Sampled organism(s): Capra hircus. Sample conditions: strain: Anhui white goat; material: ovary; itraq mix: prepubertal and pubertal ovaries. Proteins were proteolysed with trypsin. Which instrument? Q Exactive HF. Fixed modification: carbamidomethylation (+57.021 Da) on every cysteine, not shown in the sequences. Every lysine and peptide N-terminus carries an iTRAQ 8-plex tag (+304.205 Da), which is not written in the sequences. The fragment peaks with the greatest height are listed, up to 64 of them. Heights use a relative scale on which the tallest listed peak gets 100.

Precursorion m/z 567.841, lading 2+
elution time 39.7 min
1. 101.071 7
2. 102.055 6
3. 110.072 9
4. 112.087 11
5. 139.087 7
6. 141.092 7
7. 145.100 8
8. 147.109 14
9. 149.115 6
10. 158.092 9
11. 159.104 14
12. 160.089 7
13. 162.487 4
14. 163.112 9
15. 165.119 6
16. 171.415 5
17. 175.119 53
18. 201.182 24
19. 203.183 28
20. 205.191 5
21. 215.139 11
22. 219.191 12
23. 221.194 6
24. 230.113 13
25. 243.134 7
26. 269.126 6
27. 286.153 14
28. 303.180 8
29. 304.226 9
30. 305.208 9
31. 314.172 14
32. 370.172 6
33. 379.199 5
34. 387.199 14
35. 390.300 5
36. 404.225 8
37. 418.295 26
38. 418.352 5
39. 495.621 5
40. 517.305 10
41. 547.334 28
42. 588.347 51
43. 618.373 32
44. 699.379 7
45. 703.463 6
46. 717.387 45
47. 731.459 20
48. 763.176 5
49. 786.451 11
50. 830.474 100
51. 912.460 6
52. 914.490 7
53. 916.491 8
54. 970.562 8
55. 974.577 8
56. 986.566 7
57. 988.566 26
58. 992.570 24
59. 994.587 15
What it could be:
  LEALTQR, probability 99%
Modified residues: only the fixed ones
Calculated mass: 1133.6711 Da
Intensity explained: 44%
Bond coverage: 6 of 6
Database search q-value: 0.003
Neutral mass: 1133.667 Da
Stretches of unproven order: none
Ion assignments:
m/z 101.07: imm(Q)
m/z 102.06: imm(E)
m/z 112.09: imm(R-NH3)
m/z 158.09: y1-NH3
m/z 175.12: y1
m/z 286.15: y2-NH3
m/z 303.18: y2
m/z 314.17: int(EAL)
m/z 387.20: y3-NH3
m/z 390.30: a1
m/z 404.23: y3
m/z 418.30: b1
m/z 517.31: y4
m/z 547.33: b2
m/z 588.35: y5
m/z 618.37: b3
m/z 699.38: y6-H2O
m/z 703.46: a4
m/z 717.39: y6
m/z 731.46: b4